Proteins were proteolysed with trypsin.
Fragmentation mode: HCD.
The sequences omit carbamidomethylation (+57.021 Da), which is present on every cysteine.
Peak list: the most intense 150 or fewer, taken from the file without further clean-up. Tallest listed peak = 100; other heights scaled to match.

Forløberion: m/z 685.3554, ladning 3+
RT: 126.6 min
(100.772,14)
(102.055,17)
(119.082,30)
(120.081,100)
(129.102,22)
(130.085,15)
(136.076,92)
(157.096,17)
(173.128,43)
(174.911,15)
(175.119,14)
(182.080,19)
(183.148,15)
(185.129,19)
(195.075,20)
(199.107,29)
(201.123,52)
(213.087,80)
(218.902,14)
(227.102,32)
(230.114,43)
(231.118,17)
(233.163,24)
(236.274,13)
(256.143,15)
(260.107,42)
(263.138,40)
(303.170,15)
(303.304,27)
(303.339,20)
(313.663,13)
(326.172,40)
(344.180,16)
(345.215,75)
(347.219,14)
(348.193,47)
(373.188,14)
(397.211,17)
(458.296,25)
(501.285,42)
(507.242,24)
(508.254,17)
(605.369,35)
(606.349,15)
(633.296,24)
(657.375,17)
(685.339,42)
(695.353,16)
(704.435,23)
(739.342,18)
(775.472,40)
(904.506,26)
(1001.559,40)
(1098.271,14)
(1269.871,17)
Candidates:
1. SLFIAQDDYPEAVFLPTK (confident)
Precursor mass error: +1.7 ppm | Residues whose order the peaks leave open: S1-L2, I4-Y9, P16-K18
Explained peaks: 102.055 is imm(E); 120.081 is imm(F); 129.102 is y1-H2O+; 130.085 is y1-NH3+; 136.076 is imm(Y); 173.128 is a2+; 185.129 is internal-IA; 199.107 is internal-PT; 201.123 is b2+; 227.102 is internal-PE; 345.215 is y3+; 348.193 is b3+; 397.211 is internal-PEAV; 458.296 is y4+; 501.285 is y9++; 605.369 is y5+; 704.435 is y6+; 775.472 is y7+; 904.506 is y8+; 1001.559 is y9+